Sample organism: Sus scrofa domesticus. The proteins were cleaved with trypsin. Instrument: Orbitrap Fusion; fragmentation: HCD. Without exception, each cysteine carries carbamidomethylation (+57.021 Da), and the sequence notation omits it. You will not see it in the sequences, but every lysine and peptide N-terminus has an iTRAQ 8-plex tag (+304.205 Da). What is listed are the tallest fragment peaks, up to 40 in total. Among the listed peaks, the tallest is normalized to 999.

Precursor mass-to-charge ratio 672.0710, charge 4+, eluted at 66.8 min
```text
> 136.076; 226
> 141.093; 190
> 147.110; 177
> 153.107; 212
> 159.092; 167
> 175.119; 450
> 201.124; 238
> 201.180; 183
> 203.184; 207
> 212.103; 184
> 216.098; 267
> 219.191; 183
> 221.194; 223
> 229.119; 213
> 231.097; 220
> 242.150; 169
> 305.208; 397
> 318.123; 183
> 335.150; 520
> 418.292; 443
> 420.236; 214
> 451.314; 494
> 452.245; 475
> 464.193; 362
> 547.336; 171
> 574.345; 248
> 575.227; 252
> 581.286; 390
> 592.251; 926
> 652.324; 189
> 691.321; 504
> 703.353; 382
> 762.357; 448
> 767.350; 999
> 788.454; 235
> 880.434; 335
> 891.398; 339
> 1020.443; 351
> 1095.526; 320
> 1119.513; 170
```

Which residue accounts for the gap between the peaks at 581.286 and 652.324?
Gap: 71.038 | Match: alanine (A) | Residue mass: 71.037

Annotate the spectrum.
y1 175.119, y2 335.150, y3 464.193, y4 592.251, y5 691.321, y6 762.357, y7 891.398, y8 1020.443, y9 1119.513, b1 452.245, b2 581.286, b3 652.324, b4 767.350, b5 880.434, b7 1095.526, y2-17 318.123, y4-17 575.227, b4-64 703.353, LS internal 201.124, SQ internal 216.098, DL internal 229.119, TE internal 231.097, QL internal 242.150

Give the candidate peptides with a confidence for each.
M(+15.99)EADLSQLQTEVEEAVQECR, probability 99%

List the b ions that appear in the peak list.
b1, b2, b3, b4, b5 and b7.

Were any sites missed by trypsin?
None present.

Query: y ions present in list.
y1, y2, y3, y4, y5, y6, y7, y8 and y9.

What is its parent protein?
Myosin-7 (MYH7, P79293), residues 1730 to 1749 (other genes whose proteins hold it: 8).